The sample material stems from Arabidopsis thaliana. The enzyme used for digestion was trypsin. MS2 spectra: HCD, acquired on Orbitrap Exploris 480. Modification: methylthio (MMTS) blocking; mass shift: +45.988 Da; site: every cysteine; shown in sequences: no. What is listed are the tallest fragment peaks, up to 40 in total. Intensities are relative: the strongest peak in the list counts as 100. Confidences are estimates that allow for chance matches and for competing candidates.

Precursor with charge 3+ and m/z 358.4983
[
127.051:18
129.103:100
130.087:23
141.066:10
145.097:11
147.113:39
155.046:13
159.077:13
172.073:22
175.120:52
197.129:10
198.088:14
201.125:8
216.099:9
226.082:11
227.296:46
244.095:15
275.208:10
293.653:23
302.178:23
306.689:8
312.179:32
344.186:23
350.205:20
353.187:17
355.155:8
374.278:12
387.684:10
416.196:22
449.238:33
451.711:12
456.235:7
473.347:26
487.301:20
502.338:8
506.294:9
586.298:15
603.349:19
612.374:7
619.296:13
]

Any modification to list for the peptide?
Nope.

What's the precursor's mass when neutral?
Neutral mass = 3 × (m/z − 1.00728) = 1072.473 Da.

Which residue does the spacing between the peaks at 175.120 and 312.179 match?
The observed gap, 137.059, agrees with the residue mass of histidine (H), 137.059.

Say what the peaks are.
m/z 155.046: b2-NH3
m/z 172.073: b2
m/z 175.120: y1
m/z 226.082: b3-NH3
m/z 293.653: y4²⁺
m/z 312.179: y2
m/z 387.684: y6²⁺
m/z 416.196: y7²⁺
m/z 449.238: y3
m/z 451.711: y8²⁺
m/z 586.298: y4

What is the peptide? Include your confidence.
GNAGGMHHHR
Confidence: 99%

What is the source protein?
Large ribosomal subunit protein uL15y (RPL27AB, Q9LR33), residues 33 to 42 (shared; other genes: 1).

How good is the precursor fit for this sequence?
The expected m/z is 358.4984, making the error -0.2 ppm.

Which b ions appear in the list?
b2.

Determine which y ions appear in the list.
y1, y2, y3, y4, y6, y7 and y8.